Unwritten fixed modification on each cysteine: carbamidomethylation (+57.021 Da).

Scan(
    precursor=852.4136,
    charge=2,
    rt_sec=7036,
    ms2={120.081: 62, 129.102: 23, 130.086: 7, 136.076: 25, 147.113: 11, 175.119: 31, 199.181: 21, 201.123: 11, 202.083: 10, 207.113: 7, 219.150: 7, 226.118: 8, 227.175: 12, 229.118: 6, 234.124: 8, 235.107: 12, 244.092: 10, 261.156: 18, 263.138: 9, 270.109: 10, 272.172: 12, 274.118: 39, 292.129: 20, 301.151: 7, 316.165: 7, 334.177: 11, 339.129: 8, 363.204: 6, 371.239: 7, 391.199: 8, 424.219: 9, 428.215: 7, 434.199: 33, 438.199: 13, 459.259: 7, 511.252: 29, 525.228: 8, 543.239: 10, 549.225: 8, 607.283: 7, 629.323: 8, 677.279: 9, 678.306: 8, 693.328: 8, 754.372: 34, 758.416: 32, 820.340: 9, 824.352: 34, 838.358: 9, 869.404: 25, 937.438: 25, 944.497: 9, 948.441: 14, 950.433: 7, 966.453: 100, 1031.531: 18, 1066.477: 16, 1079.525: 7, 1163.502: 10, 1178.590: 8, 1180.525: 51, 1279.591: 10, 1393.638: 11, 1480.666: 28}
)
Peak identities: 147.113: y1, 261.156: y2, 424.219: y3, 511.252: y4, 754.372: y7, 869.404: y8, 966.453: y9, 292.129: b3, 391.199: b4, 129.102: y1-H2O, 130.086: y1-NH3, 948.441: y9-H2O, 274.118: b3-H2O, 607.283: b6-H2O, 363.204: a4, 270.109: internal-PN(+0.98)G, 316.165: internal-SFV-H2O, 334.177: internal-SFV, 543.239: internal-PN(+0.98)GSVS, 120.081: imm(F), 136.076: imm(Y)
What it could be:
1. GSFVYALPN(+0.98)GSVSYNK: 99%
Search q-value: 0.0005
Measured neutral mass: 1702.813 Da

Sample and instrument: Organism(s): Schistosoma mansoni. Experimental condition: material: male head; time: adult, 45 days after mouse infection; sex: male. Protease for the digest: trypsin.